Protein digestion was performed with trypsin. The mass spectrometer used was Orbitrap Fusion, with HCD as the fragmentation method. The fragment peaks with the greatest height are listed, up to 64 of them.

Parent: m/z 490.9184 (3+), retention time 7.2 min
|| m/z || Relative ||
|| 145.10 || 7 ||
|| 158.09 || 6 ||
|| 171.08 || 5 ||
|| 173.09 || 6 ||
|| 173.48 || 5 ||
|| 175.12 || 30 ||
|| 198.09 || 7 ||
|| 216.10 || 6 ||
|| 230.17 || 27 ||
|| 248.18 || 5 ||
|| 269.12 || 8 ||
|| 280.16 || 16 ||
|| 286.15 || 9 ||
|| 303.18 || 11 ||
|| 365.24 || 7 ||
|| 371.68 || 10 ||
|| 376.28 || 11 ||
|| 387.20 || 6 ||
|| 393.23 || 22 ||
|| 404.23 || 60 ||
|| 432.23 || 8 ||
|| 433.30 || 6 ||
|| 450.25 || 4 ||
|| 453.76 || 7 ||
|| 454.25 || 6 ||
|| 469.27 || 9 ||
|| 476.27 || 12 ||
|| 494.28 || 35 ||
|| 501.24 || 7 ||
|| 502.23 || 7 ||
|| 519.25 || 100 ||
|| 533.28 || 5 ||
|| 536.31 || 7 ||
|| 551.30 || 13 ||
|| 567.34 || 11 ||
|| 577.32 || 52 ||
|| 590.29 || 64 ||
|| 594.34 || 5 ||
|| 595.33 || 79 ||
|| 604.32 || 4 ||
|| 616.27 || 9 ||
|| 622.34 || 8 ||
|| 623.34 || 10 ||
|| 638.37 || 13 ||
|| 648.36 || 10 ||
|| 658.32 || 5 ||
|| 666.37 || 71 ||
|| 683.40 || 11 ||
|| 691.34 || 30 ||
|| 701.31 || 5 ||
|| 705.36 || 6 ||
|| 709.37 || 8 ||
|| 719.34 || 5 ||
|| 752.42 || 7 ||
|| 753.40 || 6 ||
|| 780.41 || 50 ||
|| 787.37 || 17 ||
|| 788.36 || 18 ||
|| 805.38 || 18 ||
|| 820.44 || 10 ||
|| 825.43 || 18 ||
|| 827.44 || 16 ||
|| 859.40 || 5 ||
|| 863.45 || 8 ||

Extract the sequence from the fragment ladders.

The 3+ precursor at m/z 490.9184 corresponds to a neutral mass of 1469.733 Da.

The y-ion series, read from the C-terminus, with a start of 19.018 (water plus a proton):
y1 175.12: +156.10 = R
y2 303.18: +128.06 = Q
y3 404.23: +101.05 = T
y4 519.25: +115.02 = D
y5 590.29: +71.04 = A
y6 691.34: +101.05 = T
y7 805.38: +114.04 = N
From: last y ion; to: whole peptide (MH+); difference: 665.36 = an unassigned stretch

In the b series, reading runs from the N-terminus and begins at a proton (1.007):
b1 393.23: +392.22 = Y with the terminal +229.16
b2 494.28: +101.05 = T
b3 595.33: +101.05 = T
b4 666.37: +71.04 = A
b5 780.41: +114.04 = N

The peptide in the match is (+229.16)-YTTANTADTQR, at 1469.731 Da by calculation.

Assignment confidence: firm, 99%
Ion assignments: [(175.12, "y_1"), (303.18, "y_2"), (404.23, "y_3"), (519.25, "y_4"), (590.29, "y_5"), (691.34, "y_6"), (805.38, "y_7"), (393.23, "b_1"), (494.28, "b_2"), (595.33, "b_3"), (666.37, "b_4"), (780.41, "b_5"), (158.09, "y_1-NH3"), (286.15, "y_2-NH3"), (387.20, "y_3-NH3"), (501.24, "y_4-H2O"), (502.23, "y_4-NH3"), (787.37, "y_7-H2O"), (788.36, "y_7-NH3"), (859.40, "y_8-NH3"), (476.27, "b_2-H2O"), (577.32, "b_3-H2O"), (648.36, "b_4-H2O"), (863.45, "b_6-H2O"), (365.24, "a_1"), (567.34, "a_3"), (638.37, "a_4"), (752.42, "a_5"), (145.10, "internal TA-CO"), (173.09, "internal TA"), (198.09, "internal NT-H2O"), (216.10, "internal NT"), (230.17, "whole tag")]